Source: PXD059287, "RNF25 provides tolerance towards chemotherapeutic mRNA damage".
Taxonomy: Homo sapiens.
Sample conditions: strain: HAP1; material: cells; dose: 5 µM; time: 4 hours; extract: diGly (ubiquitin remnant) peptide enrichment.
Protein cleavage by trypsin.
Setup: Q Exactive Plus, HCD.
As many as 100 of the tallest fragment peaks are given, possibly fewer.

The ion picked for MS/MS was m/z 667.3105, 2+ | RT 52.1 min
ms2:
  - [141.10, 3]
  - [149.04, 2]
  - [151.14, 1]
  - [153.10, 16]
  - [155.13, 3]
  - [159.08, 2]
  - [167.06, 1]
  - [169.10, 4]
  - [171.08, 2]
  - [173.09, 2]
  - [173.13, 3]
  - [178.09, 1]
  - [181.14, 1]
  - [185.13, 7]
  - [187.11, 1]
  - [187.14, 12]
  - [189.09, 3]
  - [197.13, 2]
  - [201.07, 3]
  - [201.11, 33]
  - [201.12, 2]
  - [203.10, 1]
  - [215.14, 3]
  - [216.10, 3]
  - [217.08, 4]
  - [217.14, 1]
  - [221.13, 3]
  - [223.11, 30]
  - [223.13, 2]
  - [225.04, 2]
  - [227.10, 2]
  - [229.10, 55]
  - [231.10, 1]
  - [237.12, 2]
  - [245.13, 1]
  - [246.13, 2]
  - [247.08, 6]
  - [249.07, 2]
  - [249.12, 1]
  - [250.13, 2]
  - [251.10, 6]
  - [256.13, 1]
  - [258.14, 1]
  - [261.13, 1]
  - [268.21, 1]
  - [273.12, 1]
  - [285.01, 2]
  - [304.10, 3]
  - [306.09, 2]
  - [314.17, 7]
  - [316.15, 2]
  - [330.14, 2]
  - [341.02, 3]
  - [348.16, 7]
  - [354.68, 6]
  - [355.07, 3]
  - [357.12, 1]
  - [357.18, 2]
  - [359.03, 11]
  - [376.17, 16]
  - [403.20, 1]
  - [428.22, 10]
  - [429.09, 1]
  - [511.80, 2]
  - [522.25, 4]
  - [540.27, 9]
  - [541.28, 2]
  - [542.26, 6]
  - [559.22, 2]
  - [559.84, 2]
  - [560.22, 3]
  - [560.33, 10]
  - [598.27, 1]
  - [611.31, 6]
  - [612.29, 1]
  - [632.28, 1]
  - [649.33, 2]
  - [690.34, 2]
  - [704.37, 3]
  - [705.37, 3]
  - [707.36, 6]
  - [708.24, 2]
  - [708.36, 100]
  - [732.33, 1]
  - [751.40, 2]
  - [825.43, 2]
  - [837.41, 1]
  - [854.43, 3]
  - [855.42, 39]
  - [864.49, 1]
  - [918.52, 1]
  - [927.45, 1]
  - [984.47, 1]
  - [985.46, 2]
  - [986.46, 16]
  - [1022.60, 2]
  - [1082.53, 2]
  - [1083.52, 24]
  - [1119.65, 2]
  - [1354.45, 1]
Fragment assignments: 185.13 (y1 +R[Label:13C(6)15N(4)]), 314.17 (y2 +E), 540.27 (y4 +PE), 611.31 (y5 +A), 708.36 (y6 +P), 354.68 (y6++), 855.42 (y7 +F), 428.22 (y7++), 986.46 (y8 +M), 1083.52 (y9 +P), 542.26 (y9++), 251.10 (b2 +SY), 348.16 (b3 +P), 690.34 (y6-H2O), 837.41 (y7-H2O), 330.14 (b3-H2O), 223.11 (a2), 141.10 (int(PA-CO)), 169.10 (int(PA)), 201.11 (int(PM-CO)), 227.10 (int(PE)), 229.10 (int(PM)), 245.13 (int(FP)), 261.13 (int(YP)), 376.17 (int(PMF))
What it could be:
1. SYPMFPAPEER[Label:13C(6)15N(4)] (99%)
Mods: a heavy SILAC label on R11; Theoretical neutral mass: 1332.6048 Da; Cleavages seen: 8 of 10; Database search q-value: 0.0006; Protein's organism: Homo sapiens